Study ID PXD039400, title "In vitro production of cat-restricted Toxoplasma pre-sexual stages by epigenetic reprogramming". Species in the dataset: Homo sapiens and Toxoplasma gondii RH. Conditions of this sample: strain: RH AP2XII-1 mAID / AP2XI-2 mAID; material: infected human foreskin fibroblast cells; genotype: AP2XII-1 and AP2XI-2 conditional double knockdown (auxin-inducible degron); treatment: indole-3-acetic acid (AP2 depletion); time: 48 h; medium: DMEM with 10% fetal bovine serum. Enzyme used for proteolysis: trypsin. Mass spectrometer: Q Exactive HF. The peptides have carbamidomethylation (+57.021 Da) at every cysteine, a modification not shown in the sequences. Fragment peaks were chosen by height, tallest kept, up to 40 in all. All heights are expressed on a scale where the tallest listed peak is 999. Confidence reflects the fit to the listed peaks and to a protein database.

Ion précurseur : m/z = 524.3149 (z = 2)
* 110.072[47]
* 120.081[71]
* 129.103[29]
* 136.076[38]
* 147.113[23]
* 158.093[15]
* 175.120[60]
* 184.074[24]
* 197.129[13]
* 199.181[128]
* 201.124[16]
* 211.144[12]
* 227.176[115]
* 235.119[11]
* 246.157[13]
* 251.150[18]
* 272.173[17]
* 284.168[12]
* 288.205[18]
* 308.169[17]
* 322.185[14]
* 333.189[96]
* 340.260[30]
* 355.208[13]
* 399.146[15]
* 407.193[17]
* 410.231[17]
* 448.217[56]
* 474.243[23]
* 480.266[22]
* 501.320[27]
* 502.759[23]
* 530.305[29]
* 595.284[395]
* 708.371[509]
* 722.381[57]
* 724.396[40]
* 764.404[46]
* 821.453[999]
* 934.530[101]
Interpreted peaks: 175.120 y1 | 246.157 y2 | 333.189 y3 | 448.217 y4 | 595.284 y5 | 708.371 y6 | 821.453 y7 | 934.530 y8 | 227.176 b2 | 340.260 b3 | 158.093 y1-NH3 | 199.181 a2 | 120.081 imm F
Peptide candidates:
- LLLLFDSAR (high)
Modifications: none | Calculated monoisotopic mass: 1046.6124 Da | Mass error: +2.7 ppm | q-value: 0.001 | Neutral mass: 1046.615 Da | Order not fixed by the main ion series: none